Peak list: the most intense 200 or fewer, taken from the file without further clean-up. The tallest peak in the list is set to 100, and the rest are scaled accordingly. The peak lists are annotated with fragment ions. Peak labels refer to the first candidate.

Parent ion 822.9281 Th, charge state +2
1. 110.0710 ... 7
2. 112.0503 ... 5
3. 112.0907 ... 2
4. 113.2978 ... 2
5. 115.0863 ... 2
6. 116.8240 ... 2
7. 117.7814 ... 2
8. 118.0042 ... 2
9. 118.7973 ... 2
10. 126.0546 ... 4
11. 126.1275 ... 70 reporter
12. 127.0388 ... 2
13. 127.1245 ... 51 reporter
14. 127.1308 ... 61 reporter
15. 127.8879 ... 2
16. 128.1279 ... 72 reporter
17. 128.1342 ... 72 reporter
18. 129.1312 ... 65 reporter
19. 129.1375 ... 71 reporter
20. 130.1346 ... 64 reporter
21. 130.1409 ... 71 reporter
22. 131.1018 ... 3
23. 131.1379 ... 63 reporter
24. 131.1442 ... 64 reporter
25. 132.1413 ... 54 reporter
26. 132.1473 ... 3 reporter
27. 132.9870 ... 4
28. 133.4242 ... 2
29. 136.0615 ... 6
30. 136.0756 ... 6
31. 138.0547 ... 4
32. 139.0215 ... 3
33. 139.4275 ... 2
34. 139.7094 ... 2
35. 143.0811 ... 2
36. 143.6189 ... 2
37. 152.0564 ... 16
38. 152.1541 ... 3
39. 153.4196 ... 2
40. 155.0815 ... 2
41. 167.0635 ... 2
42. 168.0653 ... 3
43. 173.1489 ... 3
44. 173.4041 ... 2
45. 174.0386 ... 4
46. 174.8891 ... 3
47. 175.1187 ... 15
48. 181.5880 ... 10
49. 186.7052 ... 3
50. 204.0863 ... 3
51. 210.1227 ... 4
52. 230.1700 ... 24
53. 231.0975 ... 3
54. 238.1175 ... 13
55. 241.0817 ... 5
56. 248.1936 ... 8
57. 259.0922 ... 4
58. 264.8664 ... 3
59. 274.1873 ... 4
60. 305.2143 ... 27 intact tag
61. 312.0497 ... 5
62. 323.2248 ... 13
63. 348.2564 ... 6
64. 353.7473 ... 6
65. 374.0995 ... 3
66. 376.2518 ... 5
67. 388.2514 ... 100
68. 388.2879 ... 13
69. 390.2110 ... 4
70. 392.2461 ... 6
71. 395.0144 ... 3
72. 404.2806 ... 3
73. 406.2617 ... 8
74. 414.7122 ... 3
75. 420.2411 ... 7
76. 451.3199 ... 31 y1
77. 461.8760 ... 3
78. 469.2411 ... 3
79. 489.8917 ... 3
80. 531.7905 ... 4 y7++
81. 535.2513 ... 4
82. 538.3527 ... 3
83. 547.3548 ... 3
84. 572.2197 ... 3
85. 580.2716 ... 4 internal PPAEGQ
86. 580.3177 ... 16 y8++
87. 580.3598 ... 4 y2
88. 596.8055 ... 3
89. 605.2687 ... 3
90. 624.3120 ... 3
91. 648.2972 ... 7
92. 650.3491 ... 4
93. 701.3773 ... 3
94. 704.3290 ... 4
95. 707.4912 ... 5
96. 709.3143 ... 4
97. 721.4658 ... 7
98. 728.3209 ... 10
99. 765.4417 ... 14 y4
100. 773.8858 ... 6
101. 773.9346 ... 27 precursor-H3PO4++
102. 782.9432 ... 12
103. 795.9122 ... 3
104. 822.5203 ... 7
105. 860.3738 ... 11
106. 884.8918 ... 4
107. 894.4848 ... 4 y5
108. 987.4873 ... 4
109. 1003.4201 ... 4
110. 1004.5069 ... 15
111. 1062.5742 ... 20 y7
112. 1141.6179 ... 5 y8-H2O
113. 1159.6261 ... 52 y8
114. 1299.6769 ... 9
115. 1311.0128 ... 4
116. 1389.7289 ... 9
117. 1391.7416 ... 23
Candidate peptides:
1. (tmtpro)-T(ph)PPAEGQEK(tmtpro) (99%)
Mods: a TMTpro tag on the N-terminus, phosphorylation on T1 and a TMTpro tag on K9
Elemental formula: C56[13C]14H116N13[15N]4O25P
Explained intensity: 63%
Backbone bonds with an ion: 6 of 8
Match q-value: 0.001
Protein: Translin-associated protein X (Tsnax, Q9QZE7)
Protein positions: 165-173
Observed mass: 1643.842 Da
Stretches of unproven order: P3-A4, G6-Q7

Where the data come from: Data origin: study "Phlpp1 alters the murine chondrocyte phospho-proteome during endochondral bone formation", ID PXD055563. The sample was obtained from Mus musculus. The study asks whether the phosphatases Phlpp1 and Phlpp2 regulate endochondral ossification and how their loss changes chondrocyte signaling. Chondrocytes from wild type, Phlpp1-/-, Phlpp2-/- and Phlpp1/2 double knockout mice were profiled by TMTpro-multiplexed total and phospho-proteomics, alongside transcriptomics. Experimental condition: material: chondrocytes; extract: phosphopeptide enriched (Fe-NTA); fraction: 10. The digestion used trypsin. Recorded on Orbitrap Fusion Lumos.